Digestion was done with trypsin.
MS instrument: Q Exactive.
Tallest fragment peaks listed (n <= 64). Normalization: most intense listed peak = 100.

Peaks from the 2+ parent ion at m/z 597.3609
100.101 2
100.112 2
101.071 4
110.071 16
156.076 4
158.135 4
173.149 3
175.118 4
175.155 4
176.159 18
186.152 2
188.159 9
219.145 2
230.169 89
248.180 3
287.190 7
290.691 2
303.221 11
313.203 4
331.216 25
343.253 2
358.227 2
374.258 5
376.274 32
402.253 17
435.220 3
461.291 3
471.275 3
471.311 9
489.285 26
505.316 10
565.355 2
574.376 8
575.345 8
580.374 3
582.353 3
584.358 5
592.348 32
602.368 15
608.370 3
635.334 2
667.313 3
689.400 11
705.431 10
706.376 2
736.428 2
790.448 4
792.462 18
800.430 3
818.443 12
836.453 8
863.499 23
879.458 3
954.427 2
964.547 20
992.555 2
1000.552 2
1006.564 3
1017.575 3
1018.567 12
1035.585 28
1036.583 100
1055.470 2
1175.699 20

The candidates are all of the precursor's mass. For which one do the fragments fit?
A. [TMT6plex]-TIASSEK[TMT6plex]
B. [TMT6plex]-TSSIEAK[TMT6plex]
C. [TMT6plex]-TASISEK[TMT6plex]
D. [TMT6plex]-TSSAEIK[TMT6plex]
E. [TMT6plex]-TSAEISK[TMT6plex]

[TMT6plex]-TASISEK[TMT6plex], candidate C. The matched b and y ions number 8 for A, 4 for B, 12 for C, 4 for D and 6 for E.

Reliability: secure
Identified fragments:
- y1, 376.274
- y2, 505.316
- y3, 592.348
- y4, 705.431
- y5, 792.462
- y6, 863.499
- b1, 331.216
- b2, 402.253
- b3, 489.285
- b4, 602.368
- b5, 689.400
- b6, 818.443
- b3-18, 471.275
- b4-18, 584.358
- b6-18, 800.430
- a1, 303.221
- a2, 374.258
- a3, 461.291
- a4, 574.376
- a6, 790.448
- intact tag, 230.169